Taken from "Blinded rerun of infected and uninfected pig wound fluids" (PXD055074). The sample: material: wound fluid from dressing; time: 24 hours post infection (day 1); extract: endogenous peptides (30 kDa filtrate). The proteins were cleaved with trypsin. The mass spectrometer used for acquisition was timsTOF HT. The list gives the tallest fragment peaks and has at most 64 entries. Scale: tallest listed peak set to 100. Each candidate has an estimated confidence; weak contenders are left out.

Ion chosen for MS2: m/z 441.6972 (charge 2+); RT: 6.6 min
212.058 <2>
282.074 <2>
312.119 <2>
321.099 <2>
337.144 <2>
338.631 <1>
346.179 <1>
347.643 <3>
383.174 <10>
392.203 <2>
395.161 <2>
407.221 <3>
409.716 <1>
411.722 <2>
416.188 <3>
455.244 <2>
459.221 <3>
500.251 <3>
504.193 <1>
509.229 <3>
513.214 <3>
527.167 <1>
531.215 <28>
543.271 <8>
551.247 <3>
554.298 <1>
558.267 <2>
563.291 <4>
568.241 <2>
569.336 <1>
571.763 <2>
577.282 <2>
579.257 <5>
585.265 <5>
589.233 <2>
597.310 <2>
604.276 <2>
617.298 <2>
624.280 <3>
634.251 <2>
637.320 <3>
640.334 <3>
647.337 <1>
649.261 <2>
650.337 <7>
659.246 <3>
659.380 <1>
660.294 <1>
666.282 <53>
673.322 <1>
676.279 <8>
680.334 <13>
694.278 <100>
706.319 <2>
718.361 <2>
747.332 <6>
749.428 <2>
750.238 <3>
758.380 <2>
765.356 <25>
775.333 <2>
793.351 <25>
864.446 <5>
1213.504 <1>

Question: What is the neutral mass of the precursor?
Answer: 881.380 Da, obtained as 2 × (m/z − 1.00728).

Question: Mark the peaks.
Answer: 680.334 (y6); 416.188 (b4); 531.215 (b5 +D); 694.278 (b6 +Y); 347.643 (b6++); 793.351 (b7 +V); 775.333 (b7-H2O); 666.282 (a6); 765.356 (a7)

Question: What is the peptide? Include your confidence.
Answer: DSGRDYVA - very high, 98%

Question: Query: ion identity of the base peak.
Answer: That's b6 at m/z 694.278, in other words the first 6 residues (DSGRDY), charge 1+.

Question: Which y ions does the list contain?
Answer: y6.